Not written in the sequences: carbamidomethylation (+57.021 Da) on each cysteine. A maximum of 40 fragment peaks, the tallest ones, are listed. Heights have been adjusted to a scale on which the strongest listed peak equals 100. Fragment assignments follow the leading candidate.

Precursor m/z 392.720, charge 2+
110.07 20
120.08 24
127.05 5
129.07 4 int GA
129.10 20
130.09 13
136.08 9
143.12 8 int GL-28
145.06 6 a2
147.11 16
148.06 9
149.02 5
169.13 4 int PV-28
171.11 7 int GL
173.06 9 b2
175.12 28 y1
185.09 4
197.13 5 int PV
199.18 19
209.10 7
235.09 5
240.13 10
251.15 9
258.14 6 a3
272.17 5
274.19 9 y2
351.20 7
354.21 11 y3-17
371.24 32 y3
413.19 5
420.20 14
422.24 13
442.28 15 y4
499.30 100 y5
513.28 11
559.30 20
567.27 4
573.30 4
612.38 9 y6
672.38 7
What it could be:
  N[Deamidated]GLGAPVR (prob. 99%)
Modified residues: deamidation on N1 | Intensity explained: 49% | Source protein: Pumilio homolog 1 (PUM1, Q14671) | Protein positions: 573-580 | Observed mass: 783.425 Da | Order taken from the database: N1-G2

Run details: Organism(s): Homo sapiens. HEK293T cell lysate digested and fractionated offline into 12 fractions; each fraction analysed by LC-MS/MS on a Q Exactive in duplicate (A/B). Conditions of this sample: strain: HEK293T; material: cells; method: Q Exactive, data-dependent MS/MS. Digestion was done with trypsin. These are HCD spectra.